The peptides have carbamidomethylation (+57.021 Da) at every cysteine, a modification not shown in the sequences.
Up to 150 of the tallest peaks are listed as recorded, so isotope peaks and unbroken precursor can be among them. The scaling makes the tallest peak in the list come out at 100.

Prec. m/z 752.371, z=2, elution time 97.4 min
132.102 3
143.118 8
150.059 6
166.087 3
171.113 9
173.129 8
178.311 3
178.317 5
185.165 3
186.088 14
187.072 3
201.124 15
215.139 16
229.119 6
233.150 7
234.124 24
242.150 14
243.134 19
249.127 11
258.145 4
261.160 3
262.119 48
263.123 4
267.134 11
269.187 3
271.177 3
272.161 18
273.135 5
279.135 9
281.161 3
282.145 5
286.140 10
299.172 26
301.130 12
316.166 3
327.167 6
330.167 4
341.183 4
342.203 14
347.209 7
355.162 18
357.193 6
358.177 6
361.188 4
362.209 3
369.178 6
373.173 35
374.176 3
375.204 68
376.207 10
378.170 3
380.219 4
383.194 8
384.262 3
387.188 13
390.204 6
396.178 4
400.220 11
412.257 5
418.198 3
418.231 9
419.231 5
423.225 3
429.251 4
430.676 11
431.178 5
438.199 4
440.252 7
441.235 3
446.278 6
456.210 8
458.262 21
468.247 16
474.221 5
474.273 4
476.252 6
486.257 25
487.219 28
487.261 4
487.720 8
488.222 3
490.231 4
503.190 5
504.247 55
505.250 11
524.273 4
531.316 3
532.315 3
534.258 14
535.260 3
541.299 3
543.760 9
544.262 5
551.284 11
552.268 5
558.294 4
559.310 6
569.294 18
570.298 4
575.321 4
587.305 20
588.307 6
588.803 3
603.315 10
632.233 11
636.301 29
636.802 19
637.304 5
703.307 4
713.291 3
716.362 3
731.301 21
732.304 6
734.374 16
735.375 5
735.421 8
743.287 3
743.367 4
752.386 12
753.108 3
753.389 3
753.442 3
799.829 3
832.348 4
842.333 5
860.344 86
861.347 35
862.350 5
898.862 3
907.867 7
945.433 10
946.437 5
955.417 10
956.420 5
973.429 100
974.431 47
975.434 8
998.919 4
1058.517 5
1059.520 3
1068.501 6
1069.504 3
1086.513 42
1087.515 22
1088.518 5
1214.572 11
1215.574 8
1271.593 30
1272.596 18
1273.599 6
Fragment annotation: 233.150 (y2), 418.231 (y4), 531.316 (y5), 301.130 (b2), 503.190 (b4), 632.233 (b5), 731.301 (b6), 860.344 (b7), 430.676 (b7^2), 973.429 (b8), 487.219 (b8^2), 1086.513 (b9), 543.760 (b9^2), 1214.572 (b10), 1271.593 (b11), 636.301 (b11^2), 215.139 (y2-H2O), 272.161 (y3-H2O), 400.220 (y4-H2O), 713.291 (b6-H2O), 842.333 (b7-H2O), 955.417 (b8-H2O), 1068.501 (b9-H2O), 273.135 (a2), 703.307 (a6), 832.348 (a7), 945.433 (a8), 1058.517 (a9), 743.367 (p-H2O^2), 299.172 (int IQG), 342.203 (int VEI), 412.257 (int IIQG), 431.178 (int SDEV), 419.231 (y4 isotope), 487.720 (b8^2 isotope), 488.222 (b8^2 2nd isotope), 544.262 (b9^2 isotope), 636.802 (b11^2 isotope), 637.304 (b11^2 2nd isotope), 732.304 (b6 isotope), 861.347 (b7 isotope), 862.350 (b7 2nd isotope), 946.437 (a8 isotope), 956.420 (b8-H2O isotope), 974.431 (b8 isotope), 975.434 (b8 2nd isotope), 1059.520 (a9 isotope), 1069.504 (b9-H2O isotope), 1087.515 (b9 isotope), 1088.518 (b9 2nd isotope), 1215.574 (b10 isotope), 1272.596 (b11 isotope), 1273.599 (b11 2nd isotope)
Matches:
- HYSDEVEIIQGLT - almost certain
Mods: none | Molecular formula: C66H102N16O24 | Calculated monoisotopic mass: 1502.7253 Da | Share of listed intensity explained: 48% | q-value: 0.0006 | From protein: Collagen alpha-1(VI) chain (COL6A1, P12109) | Organism: Homo sapiens | Measured neutral mass: 1502.727 Da | Residues the ladder does not order: H1-Y2, S3-D4, L12-T13

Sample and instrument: Sample organism: Homo sapiens. Experimental condition: method: Orbitrap Fusion Lumos, chymotrypsin digest, EThcD. Protein cleavage by chymotrypsin. Fragmentation = HCD.